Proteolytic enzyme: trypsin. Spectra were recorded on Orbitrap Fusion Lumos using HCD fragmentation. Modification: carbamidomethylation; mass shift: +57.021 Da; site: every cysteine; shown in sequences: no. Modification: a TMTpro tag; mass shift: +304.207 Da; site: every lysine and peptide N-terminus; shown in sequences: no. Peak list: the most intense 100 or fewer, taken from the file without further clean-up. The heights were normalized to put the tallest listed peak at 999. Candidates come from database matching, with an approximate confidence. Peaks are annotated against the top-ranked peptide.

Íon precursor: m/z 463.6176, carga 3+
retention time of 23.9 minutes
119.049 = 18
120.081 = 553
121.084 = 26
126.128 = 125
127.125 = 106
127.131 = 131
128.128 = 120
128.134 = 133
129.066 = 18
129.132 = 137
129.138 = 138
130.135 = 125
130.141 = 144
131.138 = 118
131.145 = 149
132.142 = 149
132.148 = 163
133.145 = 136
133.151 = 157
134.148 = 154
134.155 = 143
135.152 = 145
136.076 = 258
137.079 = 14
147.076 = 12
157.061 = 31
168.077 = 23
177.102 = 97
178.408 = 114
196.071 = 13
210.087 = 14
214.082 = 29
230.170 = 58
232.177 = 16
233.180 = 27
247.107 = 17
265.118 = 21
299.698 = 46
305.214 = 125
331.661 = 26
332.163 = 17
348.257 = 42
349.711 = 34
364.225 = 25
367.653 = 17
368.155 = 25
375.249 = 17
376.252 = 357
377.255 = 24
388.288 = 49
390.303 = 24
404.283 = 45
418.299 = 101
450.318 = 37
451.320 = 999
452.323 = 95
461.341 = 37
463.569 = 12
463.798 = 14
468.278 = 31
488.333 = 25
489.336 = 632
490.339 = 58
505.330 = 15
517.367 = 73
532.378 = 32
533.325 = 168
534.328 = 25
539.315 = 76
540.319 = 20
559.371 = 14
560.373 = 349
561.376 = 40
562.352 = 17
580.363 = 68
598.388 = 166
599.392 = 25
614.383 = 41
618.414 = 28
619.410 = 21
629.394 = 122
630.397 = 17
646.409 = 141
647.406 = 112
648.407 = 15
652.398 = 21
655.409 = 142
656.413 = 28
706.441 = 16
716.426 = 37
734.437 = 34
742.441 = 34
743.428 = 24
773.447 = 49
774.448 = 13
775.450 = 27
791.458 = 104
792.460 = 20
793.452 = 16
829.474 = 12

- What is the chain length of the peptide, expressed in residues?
  Its length is 8 residues.

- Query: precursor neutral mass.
  1387.831 Da, which is the difference m/z − 1.00728 multiplied by 3.

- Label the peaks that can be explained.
  120.08	F immonium
121.08	F immonium M+1
126.13	reporter ion
127.13	reporter ion
127.13	reporter ion
128.13	reporter ion
128.13	reporter ion
129.13	reporter ion
129.14	reporter ion
130.14	reporter ion
130.14	reporter ion
131.14	reporter ion
131.15	reporter ion
132.14	reporter ion
132.15	reporter ion
133.15	reporter ion
133.15	reporter ion
134.15	reporter ion
134.16	reporter ion
135.15	reporter ion
299.70	y2++
305.21	cleaved tag
348.26	a1
376.25	b1
377.26	b1 M+1
451.32	y1
452.32	y1 M+1
461.34	a2
489.34	b2
490.34	b2 M+1
532.38	a3
560.37	b3
561.38	b3 M+1
598.39	y2
599.39	y2 M+1
629.39	b4-H2O
630.40	b4-H2O M+1
655.41	y3
656.41	y3 M+1
706.44	a5
716.43	b5-H2O
734.44	b5
742.44	y4
773.45	b6-H2O
774.45	b6-H2O M+1
791.46	b6
792.46	b6 M+1
829.47	y5

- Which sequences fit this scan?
  1. ALASSGFK (prob. 99%)

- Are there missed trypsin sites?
  It has none.